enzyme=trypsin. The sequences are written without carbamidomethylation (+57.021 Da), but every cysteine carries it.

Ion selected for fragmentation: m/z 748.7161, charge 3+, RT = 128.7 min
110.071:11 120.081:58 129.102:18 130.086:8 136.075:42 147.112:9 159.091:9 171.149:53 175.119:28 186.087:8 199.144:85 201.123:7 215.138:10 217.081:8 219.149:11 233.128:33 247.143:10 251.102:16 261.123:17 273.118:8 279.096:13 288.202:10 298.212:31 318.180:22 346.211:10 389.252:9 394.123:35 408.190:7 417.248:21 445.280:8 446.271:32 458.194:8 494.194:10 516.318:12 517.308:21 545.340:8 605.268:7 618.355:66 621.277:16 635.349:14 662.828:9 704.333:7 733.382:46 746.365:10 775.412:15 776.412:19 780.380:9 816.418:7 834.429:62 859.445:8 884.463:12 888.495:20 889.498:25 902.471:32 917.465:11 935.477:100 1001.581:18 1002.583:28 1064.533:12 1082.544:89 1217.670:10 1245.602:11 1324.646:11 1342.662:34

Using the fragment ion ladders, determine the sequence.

The uncharged mass of the precursor at m/z 748.7161 (3+) is 2243.126 Da.

y ions in order from the C-terminus, measured from water plus a proton (19.018):
y1 175.119: +156.101 = R
y2 288.202: +113.083 = L/I
y3 389.252: +101.050 = T
y4 446.271: +57.019 = G
y5 517.308: +71.037 = A
y6 618.355: +101.047 = T
y7 733.382: +115.027 = D
y8 834.429: +101.047 = T
y9 935.477: +101.048 = T
y10 1082.544: +147.067 = F
y11 1245.602: +163.058 = Y
y12 1342.662: +97.060 = P
MH+ minus the last y ion: 901.47 = an unread stretch

Reading the b ions from the N-terminus, with a proton (1.007) as the start:
b2 199.144: +198.137 = maybe V + V
b3 298.212: +99.068 = V
b4 445.280: +147.068 = F
b5 516.318: +71.038 = A
b(n) 902.471: +386.153 = an unread stretch

So far the sequence reads [gap 198.137]VFA[gap 386.153]PYFTTDTAGTLR, with masses in place of the unread parts. Read L as L or I.

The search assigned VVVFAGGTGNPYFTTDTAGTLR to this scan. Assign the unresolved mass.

VV accounts for the 198.137 gap (calc. 198.137).
GGTGN accounts for the 386.153 gap (calc. 386.155).
Calculated mass 2243.122 Da; observed 2243.126 Da.

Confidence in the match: confident, 99%
Labelled peaks:
175.119  y(1)
288.202  y(2)
389.252  y(3)
446.271  y(4)
517.308  y(5)
618.355  y(6)
733.382  y(7)
834.429  y(8)
935.477  y(9)
1082.544  y(10)
1245.602  y(11)
1342.662  y(12)
199.144  b(2)
298.212  b(3)
445.280  b(4)
516.318  b(5)
902.471  b(10)
816.418  y(8)-H2O
917.465  y(9)-H2O
1064.533  y(10)-H2O
1324.646  y(12)-H2O
662.828  y(12)-H2O(2+)
884.463  b(10)-H2O
171.149  a(2)
186.087  internal AGG
215.138  internal TL
217.081  internal TD
219.149  internal VF-CO
233.128  internal PY-CO
247.143  internal VF
261.123  internal PY
273.118  internal TGN
318.180  internal VFA
346.211  internal VVF
408.190  internal PYF
417.248  internal VVFA
120.081  Imm-F
136.075  Imm-Y